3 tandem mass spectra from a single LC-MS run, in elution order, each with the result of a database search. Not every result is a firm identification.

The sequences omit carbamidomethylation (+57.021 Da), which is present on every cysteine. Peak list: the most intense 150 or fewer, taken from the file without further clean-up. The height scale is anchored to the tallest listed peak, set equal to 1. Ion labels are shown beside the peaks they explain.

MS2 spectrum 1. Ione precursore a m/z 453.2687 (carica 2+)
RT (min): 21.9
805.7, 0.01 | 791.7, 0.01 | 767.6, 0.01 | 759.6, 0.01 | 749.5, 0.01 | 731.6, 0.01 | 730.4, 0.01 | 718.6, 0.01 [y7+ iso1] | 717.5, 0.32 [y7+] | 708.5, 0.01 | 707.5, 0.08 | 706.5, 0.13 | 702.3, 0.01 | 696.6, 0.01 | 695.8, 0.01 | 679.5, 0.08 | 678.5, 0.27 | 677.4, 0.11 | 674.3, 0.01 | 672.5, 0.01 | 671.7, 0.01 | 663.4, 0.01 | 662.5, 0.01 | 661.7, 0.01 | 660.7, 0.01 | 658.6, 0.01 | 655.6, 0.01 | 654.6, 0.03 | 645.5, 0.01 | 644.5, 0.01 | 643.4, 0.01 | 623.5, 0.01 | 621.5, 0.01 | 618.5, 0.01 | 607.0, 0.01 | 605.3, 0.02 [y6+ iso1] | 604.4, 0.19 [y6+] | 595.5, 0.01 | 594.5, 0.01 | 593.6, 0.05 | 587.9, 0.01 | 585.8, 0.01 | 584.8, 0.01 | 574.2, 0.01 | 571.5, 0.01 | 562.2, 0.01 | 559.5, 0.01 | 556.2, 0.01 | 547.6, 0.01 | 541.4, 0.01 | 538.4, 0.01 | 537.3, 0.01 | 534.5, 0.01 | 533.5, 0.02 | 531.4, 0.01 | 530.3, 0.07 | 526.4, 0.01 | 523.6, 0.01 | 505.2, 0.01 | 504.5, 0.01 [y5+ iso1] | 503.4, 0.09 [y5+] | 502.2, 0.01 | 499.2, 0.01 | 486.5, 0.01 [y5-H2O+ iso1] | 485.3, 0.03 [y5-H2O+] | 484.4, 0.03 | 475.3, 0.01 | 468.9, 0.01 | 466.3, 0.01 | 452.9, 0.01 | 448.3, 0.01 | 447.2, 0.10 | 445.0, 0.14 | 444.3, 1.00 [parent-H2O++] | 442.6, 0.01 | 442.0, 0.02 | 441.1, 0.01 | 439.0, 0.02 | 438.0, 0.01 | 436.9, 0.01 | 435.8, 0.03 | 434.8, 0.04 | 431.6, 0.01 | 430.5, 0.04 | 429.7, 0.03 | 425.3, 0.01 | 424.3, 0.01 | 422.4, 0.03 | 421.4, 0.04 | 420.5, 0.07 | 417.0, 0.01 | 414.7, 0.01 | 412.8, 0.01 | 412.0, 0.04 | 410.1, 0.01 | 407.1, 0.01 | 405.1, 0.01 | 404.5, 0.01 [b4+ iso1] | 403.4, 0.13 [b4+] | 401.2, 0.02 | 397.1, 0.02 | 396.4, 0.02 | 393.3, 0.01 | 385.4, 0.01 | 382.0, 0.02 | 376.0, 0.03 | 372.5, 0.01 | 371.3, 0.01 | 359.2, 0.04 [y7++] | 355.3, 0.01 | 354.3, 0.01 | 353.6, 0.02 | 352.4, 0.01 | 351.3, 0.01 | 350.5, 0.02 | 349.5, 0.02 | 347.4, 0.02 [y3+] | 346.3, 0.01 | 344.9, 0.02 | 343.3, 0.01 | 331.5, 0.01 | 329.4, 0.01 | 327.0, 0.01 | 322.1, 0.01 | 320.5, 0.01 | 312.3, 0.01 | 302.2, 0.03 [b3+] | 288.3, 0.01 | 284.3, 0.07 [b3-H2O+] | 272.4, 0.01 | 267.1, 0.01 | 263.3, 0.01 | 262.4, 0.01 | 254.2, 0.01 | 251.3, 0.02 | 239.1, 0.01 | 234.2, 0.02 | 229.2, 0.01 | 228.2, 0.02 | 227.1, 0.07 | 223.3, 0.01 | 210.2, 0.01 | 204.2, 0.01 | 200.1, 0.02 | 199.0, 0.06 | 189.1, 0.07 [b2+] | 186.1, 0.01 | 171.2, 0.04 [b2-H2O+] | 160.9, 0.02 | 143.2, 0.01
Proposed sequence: STITGVISK
Assignment confidence: 75%
Other contenders: none close

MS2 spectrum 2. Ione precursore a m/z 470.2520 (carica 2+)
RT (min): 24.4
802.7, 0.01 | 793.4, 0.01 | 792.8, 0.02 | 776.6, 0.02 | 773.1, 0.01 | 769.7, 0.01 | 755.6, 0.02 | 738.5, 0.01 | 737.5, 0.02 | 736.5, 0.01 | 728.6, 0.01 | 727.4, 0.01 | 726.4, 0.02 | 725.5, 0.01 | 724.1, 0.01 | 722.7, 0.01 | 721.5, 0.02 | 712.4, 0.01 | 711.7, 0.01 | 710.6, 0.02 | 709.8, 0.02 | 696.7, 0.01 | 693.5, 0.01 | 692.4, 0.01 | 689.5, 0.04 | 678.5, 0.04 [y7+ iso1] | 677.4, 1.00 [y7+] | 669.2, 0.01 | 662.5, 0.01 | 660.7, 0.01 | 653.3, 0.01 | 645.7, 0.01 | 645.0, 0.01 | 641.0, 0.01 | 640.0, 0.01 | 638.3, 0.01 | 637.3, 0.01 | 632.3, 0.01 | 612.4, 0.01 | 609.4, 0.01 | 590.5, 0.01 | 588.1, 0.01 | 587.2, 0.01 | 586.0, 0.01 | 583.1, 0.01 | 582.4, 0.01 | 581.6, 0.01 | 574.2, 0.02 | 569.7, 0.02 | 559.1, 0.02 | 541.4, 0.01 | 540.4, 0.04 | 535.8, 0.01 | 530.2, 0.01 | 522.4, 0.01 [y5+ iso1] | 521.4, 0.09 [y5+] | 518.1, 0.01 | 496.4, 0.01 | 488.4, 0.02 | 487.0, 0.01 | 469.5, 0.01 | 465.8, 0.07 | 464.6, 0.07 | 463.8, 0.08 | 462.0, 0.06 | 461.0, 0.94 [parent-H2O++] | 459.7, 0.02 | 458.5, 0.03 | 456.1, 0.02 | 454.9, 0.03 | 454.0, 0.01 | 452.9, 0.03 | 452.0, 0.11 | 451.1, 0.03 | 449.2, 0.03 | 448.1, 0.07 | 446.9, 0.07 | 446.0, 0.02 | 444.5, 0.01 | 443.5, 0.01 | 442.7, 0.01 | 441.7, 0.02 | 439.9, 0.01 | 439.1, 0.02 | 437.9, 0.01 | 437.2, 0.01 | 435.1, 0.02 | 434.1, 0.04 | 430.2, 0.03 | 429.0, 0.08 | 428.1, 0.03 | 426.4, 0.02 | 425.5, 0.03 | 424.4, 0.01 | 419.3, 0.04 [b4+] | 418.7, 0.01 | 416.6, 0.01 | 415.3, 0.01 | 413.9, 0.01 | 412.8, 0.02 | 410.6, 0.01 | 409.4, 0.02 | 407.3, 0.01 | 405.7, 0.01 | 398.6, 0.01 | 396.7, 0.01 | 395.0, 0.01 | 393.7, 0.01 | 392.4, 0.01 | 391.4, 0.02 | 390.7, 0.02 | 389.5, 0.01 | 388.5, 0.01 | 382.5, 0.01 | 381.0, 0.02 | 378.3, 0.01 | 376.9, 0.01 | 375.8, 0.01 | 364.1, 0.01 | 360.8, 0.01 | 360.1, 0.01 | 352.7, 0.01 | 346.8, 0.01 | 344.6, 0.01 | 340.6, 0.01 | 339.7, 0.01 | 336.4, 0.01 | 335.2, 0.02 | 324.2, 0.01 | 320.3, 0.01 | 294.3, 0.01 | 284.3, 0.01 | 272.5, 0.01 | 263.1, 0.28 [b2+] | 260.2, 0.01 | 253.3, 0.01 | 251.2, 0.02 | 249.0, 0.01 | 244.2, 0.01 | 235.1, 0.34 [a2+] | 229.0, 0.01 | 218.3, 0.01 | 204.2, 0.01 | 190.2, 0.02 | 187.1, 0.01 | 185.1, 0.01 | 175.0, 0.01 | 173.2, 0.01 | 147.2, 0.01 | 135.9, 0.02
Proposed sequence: YVGVSMVGK
Assignment confidence: 60%
Other contenders: none close

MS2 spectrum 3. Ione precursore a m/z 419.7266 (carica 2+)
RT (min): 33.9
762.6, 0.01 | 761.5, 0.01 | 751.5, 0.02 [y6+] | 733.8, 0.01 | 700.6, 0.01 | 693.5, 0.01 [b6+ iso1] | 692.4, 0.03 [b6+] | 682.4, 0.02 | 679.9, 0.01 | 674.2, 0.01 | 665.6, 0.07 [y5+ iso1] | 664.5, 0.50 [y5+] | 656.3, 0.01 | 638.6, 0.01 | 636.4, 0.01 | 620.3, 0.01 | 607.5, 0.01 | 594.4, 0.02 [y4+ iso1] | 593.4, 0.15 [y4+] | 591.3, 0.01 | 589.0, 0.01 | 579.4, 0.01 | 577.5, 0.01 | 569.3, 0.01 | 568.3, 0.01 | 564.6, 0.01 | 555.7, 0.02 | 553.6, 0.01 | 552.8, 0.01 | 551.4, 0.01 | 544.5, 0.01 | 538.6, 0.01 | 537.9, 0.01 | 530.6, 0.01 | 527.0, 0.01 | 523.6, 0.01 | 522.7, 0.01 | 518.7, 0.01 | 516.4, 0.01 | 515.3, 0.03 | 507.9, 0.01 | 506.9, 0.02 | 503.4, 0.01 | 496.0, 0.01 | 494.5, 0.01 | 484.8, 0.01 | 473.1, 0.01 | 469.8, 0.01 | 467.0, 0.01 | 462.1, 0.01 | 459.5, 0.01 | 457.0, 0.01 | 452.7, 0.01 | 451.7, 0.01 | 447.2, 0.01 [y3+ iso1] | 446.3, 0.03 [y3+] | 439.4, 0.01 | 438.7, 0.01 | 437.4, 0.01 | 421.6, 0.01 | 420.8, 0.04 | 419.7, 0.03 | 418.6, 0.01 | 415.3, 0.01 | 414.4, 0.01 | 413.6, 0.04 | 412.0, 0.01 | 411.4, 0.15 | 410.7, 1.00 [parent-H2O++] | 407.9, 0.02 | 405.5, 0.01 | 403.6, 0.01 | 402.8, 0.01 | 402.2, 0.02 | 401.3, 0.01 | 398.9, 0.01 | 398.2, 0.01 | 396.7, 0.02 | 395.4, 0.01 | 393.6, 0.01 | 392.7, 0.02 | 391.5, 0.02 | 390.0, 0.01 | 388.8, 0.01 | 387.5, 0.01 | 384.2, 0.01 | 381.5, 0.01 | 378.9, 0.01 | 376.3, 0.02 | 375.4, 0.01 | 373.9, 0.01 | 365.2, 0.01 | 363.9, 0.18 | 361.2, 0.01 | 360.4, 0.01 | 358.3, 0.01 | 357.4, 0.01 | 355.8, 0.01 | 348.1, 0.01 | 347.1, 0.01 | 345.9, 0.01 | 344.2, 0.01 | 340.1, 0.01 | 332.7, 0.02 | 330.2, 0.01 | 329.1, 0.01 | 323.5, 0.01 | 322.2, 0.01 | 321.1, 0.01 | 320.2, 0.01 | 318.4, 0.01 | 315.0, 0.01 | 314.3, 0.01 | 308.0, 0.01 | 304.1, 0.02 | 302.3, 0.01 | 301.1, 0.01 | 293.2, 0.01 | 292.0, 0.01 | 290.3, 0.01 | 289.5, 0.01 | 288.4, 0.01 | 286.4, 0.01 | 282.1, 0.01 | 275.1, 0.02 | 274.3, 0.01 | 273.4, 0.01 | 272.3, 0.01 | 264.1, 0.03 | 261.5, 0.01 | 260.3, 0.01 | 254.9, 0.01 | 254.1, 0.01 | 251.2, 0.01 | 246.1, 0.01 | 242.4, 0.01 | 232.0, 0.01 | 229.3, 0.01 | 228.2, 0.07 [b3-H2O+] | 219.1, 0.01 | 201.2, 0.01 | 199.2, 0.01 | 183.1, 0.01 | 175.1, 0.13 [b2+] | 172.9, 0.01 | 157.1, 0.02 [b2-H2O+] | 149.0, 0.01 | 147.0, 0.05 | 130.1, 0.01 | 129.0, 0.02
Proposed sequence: SSAFWLK
Assignment confidence: 85%
Other contenders: none close
Monoisotopic mass: 837.4385 Da
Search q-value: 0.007

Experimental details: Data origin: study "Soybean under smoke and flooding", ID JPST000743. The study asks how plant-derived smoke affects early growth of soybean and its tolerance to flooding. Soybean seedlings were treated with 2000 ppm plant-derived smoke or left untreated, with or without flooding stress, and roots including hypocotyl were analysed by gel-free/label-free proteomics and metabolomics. Sample conditions: organism: Glycine max. The digest was prepared with trypsin. Instrument = LTQ Orbitrap. The fragment scans are low resolution (about ±0.5 m/z).